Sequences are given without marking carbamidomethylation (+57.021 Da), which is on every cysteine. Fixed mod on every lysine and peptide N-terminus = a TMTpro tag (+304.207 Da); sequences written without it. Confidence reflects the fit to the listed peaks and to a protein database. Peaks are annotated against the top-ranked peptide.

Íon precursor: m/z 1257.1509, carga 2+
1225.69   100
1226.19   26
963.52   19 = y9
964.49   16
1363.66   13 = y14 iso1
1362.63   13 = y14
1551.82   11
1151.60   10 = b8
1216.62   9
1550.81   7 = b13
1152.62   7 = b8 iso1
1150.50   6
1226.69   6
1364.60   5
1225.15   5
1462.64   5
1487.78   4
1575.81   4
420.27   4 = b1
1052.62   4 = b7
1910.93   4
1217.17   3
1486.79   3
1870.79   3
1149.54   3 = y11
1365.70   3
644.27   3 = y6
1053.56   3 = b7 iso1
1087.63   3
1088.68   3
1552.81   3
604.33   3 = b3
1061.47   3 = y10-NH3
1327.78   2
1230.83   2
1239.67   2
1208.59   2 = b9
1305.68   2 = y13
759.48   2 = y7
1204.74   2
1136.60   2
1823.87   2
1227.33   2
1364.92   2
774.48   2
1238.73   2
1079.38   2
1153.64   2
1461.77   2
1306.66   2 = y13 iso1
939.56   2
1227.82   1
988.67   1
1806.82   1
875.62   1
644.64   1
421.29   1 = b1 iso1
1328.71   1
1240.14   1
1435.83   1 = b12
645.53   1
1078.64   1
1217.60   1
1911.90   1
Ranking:
- DALSTM[Oxidation]LVGGVADGFDLAEVGR (prob. 99%)
Elemental formula: C102[13C]7H178N26[15N]2O37S
Precursor mass error: +2.7 ppm
Intensity explained: 28%
Precursor neutral mass: 2512.287 Da
Residues whose order the peaks leave open: A2-L3, S4-L7, G10-V11, G14-F15, L17-R22

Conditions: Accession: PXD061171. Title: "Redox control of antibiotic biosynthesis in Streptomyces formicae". The sample comes from Streptomyces formicae. Recorded for this sample: material: whole-cell biomass; medium: SFM agar; time: 5 days growth. Cleaved with trypsin. These are CID spectra acquired on Orbitrap Eclipse. MS2 resolution: low (0.5 m/z tolerance).